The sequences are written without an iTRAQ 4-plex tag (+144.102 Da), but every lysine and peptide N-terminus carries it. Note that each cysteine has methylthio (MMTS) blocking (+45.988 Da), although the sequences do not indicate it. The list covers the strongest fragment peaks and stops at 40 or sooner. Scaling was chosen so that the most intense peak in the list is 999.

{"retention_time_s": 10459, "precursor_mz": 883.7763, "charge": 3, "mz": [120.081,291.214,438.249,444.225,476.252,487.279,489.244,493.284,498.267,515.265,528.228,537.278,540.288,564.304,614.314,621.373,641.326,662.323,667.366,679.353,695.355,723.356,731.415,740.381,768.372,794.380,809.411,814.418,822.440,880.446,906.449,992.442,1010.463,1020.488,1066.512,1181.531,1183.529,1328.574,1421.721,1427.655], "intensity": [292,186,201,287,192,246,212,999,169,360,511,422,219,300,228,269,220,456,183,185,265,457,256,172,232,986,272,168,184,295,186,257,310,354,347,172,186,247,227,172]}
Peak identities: 621.373 y5, 880.446 y8, 1066.512 y10, 1181.531 y11, 1328.574 y12, 1427.655 y13, 444.225 b3, 515.265 b4, 662.323 b5, 809.411 b6, 1010.463 b8, 489.244 y9-H2O++, 992.442 b8-H2O, 120.081 Imm-F
Peptide call: ANNAFFNSLVVFDADGSDLGLYR
Confidence: 90%
Could also be: nothing close
Molecular formula: C117[13C]3H177N30[15N]O37 | Theoretical neutral mass: 2648.2993 Da | Mass error: +2.9 ppm | Cleavages seen: 11 of 22 | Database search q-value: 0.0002 | Neutral mass: 2648.307 Da | Order not shown by the fragments: A1-N3, N7-S8, L9-V10, A14-D15, G16-D18, L19-R23

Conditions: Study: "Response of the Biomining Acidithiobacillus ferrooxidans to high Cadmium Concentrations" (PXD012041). The sample under study is from Acidithiobacillus ferrooxidans ATCC 53993. The sample: strain: ATCC 53993; material: cells; itraq mix: control (114), adapted to 100 mM CdSO4 (115), 60 min shock in 75 mM CdSO4 (116). Cleavage enzyme: trypsin. The mass spectrometer used for acquisition was TripleTOF 5600.